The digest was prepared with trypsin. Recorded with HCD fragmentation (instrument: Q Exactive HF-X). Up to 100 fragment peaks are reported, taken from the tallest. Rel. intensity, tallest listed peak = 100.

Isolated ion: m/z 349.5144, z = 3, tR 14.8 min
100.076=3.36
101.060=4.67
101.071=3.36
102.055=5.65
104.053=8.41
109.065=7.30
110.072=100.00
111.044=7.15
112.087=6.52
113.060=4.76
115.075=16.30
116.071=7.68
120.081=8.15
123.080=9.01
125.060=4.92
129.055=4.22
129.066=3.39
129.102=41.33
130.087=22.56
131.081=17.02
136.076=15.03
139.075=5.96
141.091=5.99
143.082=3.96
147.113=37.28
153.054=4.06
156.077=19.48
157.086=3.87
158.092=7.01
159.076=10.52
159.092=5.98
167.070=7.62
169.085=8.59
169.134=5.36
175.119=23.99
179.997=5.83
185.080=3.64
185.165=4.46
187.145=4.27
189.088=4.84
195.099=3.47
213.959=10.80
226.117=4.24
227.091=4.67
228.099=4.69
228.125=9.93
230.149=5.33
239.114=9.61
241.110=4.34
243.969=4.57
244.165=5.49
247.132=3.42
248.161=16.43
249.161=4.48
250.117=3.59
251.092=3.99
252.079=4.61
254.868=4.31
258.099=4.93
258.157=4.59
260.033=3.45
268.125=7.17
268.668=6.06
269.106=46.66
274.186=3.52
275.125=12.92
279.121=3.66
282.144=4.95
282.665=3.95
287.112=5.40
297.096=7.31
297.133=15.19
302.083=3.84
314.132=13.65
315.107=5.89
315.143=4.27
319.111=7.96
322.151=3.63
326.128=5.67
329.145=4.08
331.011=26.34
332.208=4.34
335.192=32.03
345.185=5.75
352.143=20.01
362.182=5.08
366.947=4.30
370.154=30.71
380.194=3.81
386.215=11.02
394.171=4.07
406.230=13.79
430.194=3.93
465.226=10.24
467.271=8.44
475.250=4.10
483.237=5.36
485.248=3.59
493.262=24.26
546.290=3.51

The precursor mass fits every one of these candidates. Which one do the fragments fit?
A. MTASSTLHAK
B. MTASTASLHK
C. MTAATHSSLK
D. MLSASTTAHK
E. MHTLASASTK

Candidate E.

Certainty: secure, 99%
Annotation: 104.053 M immonium, 110.072 H immonium, 116.071 y2-NH3^2, 129.102 y1-H2O, 130.087 y1-NH3, 131.081 int(AS-CO), 147.113 y1, 159.076 int(AS), 159.092 y3-H2O^2, 189.088 int(ST), 230.149 y2-H2O, 239.114 int(HT), 241.110 a2, 247.132 y5^2, 248.161 y2, 251.092 b2-H2O, 269.106 b2, 335.192 y3, 352.143 b3-H2O, 370.154 b3, 406.230 y4, 465.226 b4-H2O, 475.250 y5-H2O, 483.237 b4, 493.262 y5, 546.290 y6-H2O